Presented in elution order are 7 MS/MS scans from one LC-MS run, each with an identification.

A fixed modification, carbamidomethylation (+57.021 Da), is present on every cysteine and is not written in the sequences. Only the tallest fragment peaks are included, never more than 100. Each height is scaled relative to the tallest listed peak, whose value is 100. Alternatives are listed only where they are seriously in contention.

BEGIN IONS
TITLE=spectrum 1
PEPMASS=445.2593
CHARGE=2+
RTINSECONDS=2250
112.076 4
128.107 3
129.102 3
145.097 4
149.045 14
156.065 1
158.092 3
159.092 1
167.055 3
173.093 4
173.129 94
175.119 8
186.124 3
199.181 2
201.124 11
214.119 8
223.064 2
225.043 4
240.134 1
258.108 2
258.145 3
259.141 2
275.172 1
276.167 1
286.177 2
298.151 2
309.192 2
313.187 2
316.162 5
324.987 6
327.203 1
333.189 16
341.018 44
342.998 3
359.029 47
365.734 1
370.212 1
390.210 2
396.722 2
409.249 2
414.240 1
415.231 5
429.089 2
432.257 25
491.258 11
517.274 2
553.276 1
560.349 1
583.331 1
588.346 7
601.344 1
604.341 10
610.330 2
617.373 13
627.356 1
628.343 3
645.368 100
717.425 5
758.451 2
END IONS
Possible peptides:
1) TAIITGASR, probability 90%
Modified residues: none | Formula: C37H68N12O13 | Observed mass: 888.504 Da | Residues whose order the peaks leave open: T1-A2, A7-S8
Fragment ions: 145.097 a2+, 158.092 y1-NH3+, 173.093 b2+, 175.119 y1+, 286.177 b3+, 316.162 y3-NH3+, 333.189 y3+, 390.210 y4+, 491.258 y5+, 604.341 y6+, 717.425 y7+

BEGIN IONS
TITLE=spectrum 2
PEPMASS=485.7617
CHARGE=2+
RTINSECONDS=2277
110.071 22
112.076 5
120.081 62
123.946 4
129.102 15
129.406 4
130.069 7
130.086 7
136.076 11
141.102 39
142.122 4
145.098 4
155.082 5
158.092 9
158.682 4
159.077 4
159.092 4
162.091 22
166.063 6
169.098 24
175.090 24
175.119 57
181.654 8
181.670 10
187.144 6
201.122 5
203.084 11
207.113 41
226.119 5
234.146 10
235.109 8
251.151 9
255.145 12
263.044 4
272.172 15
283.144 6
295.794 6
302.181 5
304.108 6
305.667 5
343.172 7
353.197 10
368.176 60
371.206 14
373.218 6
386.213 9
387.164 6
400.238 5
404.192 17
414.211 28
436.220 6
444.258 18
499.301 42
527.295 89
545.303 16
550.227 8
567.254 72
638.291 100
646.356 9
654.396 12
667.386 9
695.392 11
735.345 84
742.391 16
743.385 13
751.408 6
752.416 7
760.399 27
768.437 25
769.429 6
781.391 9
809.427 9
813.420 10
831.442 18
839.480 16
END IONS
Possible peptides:
1) MANGLLHSK, probability 90%
Modified residues: none | Formula: C41H71N13O12S | Observed mass: 969.509 Da | Residues whose order the peaks leave open: G4-L6, S8-K9
Fragment ions: 110.071 imm H, 129.102 y1-H2O+, 130.086 y1-NH3+, 175.090 a2+, 203.084 b2+, 234.146 y2+, 353.197 y3-H2O+, 371.206 y3+, 404.192 b8-NH3++, 654.396 y6+, 751.408 y7-NH3+, 768.437 y7+, 839.480 y8+

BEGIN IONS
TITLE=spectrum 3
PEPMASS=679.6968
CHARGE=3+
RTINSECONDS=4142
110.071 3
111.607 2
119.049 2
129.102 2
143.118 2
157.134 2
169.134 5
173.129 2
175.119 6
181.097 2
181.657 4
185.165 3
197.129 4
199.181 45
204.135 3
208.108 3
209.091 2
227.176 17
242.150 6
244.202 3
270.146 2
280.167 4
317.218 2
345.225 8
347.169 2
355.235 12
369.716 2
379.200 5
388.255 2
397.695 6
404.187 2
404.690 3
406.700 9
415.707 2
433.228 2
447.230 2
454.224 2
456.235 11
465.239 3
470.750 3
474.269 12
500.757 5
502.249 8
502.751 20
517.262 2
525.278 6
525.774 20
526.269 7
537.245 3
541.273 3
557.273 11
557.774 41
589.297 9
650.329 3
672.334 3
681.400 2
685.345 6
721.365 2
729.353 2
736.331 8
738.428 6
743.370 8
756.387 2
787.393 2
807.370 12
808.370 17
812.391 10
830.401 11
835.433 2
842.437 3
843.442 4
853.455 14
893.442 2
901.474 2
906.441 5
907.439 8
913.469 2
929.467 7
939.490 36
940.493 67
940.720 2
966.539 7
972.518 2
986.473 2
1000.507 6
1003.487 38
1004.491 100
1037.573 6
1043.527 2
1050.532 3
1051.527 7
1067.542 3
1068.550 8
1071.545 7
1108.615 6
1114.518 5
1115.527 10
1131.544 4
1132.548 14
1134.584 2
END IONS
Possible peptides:
1) TRPADSTTVAALDGGVHALGK, probability 99%
Modified residues: none | Formula: C86H145N27O30 | Observed mass: 2036.069 Da | Residues whose order the peaks leave open: T1-D5, S6-T7, G15-H17, G20-K21
Fragment ions: 110.071 imm H, 129.102 y1-H2O+, 204.135 y2+, 317.218 y3+, 369.716 y8++, 388.255 y4+, 406.700 b8-H2O++, 415.707 b8++, 456.235 b9-H2O++, 465.239 b9++, 500.757 b10++, 541.273 b5+, 650.329 b13++, 681.400 y7+, 729.353 b7+, 738.428 y8+, 812.391 b8-H2O+, 830.401 b8+, 835.433 y9-H2O+, 853.455 y9+, 901.474 a9+, 929.467 b9+, 966.539 y10+, 972.518 a10+, 1000.507 b10+, 1037.573 y11+, 1071.545 b11+, 1108.615 y12+
Likely interfering peptide: LIQPVAM[+15.9949]DEGLR [z=2] - 175.119 y1+, 227.176 b2+, 345.225 y3+, 355.235 b3+, 474.269 y4+, 589.297 y5+, 736.331 y6+, 807.370 y7+, 906.441 y8+, 1003.487 y9+, 1131.544 y10+

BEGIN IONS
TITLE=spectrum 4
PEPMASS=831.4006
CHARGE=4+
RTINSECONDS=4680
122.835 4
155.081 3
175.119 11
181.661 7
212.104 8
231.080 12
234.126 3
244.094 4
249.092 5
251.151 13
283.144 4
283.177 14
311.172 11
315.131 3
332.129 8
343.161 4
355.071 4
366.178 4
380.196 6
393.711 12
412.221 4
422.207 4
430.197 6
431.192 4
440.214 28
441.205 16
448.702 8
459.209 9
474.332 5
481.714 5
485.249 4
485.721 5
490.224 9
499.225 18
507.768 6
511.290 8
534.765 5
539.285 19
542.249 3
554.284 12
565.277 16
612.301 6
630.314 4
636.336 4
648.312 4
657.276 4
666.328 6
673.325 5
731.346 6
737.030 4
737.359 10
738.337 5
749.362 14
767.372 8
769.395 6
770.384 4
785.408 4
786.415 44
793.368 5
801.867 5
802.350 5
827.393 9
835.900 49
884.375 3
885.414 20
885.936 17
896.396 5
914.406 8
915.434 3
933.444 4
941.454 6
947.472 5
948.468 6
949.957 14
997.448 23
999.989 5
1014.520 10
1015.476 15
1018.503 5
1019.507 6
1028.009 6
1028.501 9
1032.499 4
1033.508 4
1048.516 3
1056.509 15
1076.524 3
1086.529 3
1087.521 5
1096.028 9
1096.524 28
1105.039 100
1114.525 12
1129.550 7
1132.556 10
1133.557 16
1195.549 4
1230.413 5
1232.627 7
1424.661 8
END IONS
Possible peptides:
1) LHEGQTTM[+15.9949]TVPGGVEVPVETDDIDHFGNRR, probability 99%
Modified residues: oxidation on M8 | Formula: C140H220N42O50S | Observed mass: 3321.573 Da | Residues whose order the peaks leave open: L1-H2, G4-Q5, T9-V10, G13-V14, E15-V16, P17-E19, T20-D21, I23-D24, H25-R29
Fragment ions: 155.081 internal PG, 175.119 y1+, 212.104 internal PGG, 231.080 internal TM[+15.9949]-H2O, 249.092 internal TM[+15.9949], 251.151 b2+, 283.144 b5++, 311.172 internal VPGG, 315.131 internal EGQ, 343.161 internal GGVE, 366.178 internal IDH, 380.196 b3+, 393.711 y6++, 440.214 internal PGGVE, 448.702 b8-H2O++, 485.249 y4-NH3+, 499.225 b9-H2O++, 507.768 y8++, 539.285 internal PGGVEV, 542.249 internal PVETD, 565.277 b5+, 648.312 b6-H2O+, 657.276 internal PVETDD, 666.328 b6+, 673.325 y11++, 737.030 y20+++, 737.359 y20+++ M+1, 749.362 b7-H2O+, 767.372 b7+, 769.395 y6-NH3+, 786.415 y6+, 827.393 y14-NH3++, 835.900 y14++, 896.396 b8-H2O+, 914.406 b8+, 941.454 y16-NH3++, 949.957 y16++, 997.448 b9-H2O+, 1014.520 y8+, 1028.009 y18++, 1056.509 y19++, 1086.529 a10+, 1096.028 y20-H2O++, 1096.524 b10-H2O+, 1105.039 y20++, 1114.525 b10+, 1129.550 y9+, 1424.661 b14+

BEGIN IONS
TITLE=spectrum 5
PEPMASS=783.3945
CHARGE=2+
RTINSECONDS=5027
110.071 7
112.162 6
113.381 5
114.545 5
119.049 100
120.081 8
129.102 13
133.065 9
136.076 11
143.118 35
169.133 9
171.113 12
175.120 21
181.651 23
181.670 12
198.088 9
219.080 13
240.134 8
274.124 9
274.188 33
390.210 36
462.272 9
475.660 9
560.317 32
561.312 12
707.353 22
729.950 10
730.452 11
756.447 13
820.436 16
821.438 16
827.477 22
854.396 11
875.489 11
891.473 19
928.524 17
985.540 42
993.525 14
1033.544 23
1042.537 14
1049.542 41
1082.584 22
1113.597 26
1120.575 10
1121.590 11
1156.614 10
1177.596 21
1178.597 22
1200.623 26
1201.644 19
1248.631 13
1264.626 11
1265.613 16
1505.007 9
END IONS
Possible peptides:
1) GIMSGAGTALM[+15.9949]GIGSAR, probability 99%
Modified residues: oxidation on M11 | Formula: C63H112N20O22S2 | Observed mass: 1564.774 Da | Residues whose order the peaks leave open: G1-I2, G7-T8, G12-I13, G14-A16
Fragment ions: 143.118 a2+, 171.113 b2+, 175.120 y1+, 390.210 y4+, 560.317 y6+, 707.353 y7+, 820.436 y8+, 821.438 y8+ M+1, 827.477 y9-CH4SO+, 891.473 y9+, 928.524 y10-CH4SO+, 985.540 y11-CH4SO+, 1049.542 y11+, 1113.597 y13-CH4SO+, 1120.575 y12+, 1177.596 y13+, 1178.597 y13+ M+1, 1264.626 y14+

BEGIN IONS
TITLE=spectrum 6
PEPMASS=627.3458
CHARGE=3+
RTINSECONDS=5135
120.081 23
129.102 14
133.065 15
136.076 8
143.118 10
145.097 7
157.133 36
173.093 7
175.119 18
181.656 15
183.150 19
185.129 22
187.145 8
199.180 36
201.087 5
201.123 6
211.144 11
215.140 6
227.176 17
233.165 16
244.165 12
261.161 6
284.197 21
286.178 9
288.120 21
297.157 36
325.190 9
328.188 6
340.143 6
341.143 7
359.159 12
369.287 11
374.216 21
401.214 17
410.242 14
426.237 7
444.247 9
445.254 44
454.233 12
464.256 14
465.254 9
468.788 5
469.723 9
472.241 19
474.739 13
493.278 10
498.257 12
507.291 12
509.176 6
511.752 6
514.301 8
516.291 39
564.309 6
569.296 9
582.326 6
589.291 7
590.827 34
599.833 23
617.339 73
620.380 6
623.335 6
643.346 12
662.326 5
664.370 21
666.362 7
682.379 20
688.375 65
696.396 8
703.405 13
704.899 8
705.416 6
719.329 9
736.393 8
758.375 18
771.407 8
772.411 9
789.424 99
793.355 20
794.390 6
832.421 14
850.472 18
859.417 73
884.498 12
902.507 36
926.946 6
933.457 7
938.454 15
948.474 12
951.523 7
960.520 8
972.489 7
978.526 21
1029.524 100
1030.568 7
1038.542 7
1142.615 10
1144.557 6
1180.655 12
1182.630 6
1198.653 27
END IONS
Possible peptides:
1) ALTGEPLPAQLTATAAAQR, probability 99%
Modified residues: none | Formula: C81H138N24O27 | Observed mass: 1879.016 Da | Residues whose order the peaks leave open: A1-L2, G4-E5, P8-A9, A17-Q18
Fragment ions: 145.097 internal TA-CO, 157.133 a2+, 173.093 internal TA, 175.119 y1+, 183.150 internal PL-CO, 185.129 b2+, 187.145 internal LT-CO, 211.144 internal PL, 215.140 internal LT, 286.178 b3+, 288.120 internal TGE, 297.157 internal PAQ, 325.190 b4-H2O+, 374.216 y3+, 410.242 internal LPAQ, 444.247 a5+, 445.254 y4+, 454.233 b5-H2O+, 472.241 b5+, 507.291 internal PLPAQ, 516.291 y5+, 569.296 b6+, 582.326 internal PAQLTA, 590.827 y12-H2O++, 599.833 y12++, 617.339 y6+, 620.380 internal PLPAQL, 664.370 b7-H2O+, 682.379 b7+, 688.375 y7+, 704.899 y14++, 771.407 y8-H2O+, 789.424 y8+, 850.472 b9+, 884.498 y9-H2O+, 902.507 y9+, 960.520 b10-H2O+, 978.526 b10+, 1030.568 y10+, 1180.655 y12-H2O+, 1198.653 y12+

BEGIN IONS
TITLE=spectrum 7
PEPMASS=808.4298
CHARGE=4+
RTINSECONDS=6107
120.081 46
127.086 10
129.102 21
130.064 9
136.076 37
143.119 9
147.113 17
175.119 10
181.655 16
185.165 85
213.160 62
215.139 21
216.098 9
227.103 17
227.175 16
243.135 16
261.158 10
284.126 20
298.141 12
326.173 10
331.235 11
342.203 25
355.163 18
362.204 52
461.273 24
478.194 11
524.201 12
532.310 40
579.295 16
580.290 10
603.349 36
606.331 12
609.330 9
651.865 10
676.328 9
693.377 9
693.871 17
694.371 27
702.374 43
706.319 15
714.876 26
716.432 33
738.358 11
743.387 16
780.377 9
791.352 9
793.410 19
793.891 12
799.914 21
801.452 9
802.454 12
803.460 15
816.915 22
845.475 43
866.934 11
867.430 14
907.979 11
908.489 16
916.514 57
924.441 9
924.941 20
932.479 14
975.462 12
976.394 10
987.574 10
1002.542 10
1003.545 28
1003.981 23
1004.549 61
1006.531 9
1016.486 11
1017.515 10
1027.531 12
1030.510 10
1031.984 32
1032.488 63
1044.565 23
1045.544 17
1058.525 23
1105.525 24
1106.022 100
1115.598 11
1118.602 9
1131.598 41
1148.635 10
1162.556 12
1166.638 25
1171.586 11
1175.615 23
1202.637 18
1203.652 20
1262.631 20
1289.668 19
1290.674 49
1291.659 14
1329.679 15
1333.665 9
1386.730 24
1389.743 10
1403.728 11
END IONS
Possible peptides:
1) ELVLKPVEGSGGYGIVFGPEASQAELAAVSQK, probability 99%
Modified residues: none | Formula: C145H232N36O47 | Observed mass: 3229.690 Da | Residues whose order the peaks leave open: E1-L2, L4-G12, Y13-G14, I15-V16, P19-E20, S30-Q31
Fragment ions: 120.081 imm F, 129.102 y1-H2O+, 136.076 imm Y, 147.113 y1+, 215.139 a2+, 243.135 b2+, 284.126 internal GPE, 298.141 internal PEA, 326.173 internal PVE, 342.203 b3+, 355.163 internal GPEA, 362.204 y3+, 461.273 y4+, 532.310 y5+, 603.349 y6+, 693.871 b14++, 694.371 b14++ M+1, 714.876 y14++, 716.432 y7+, 743.387 y15++, 816.915 y16++, 845.475 y8+, 916.514 y9+, 1006.531 b20-NH3++, 1044.565 y10+, 1131.598 y11+, 1148.635 b12-H2O+, 1166.638 b12+, 1202.637 y12+, 1386.730 b14+

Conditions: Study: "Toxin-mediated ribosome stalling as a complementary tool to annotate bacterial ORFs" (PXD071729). Biological source: Mycobacterium tuberculosis H37Rv. Digestion of the proteins employed trypsin. Instrument = Orbitrap Eclipse.